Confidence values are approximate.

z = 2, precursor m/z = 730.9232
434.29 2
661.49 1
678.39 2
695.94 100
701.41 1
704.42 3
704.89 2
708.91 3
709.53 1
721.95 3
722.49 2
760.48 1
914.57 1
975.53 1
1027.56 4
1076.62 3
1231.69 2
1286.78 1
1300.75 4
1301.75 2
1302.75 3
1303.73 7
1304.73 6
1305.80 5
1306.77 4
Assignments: 1027.56 -> y9, 434.29 -> b1, 760.48 -> b4, 975.53 -> b6, 1076.62 -> b7, 1286.78 -> b9, 721.95 -> parent-H2O 2+
Possible sequences: {"(+304.21)-ELNVSQTPLR": "90%"}
Theoretical neutral mass: 1459.8319 Da
Explained intensity: 8%
Source protein: Transcriptional regulator, GntR family (KY5_7941, A0A291QMM7)

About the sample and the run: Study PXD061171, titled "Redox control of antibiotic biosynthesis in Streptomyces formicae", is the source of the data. The biological material was derived from Streptomyces formicae. Sample details: material: whole-cell biomass; medium: SFM agar; time: 5 days growth. Proteolysis: trypsin. Data were collected with CID fragmentation on Orbitrap Eclipse. Fragment masses are of low resolution, good to about 0.5 m/z.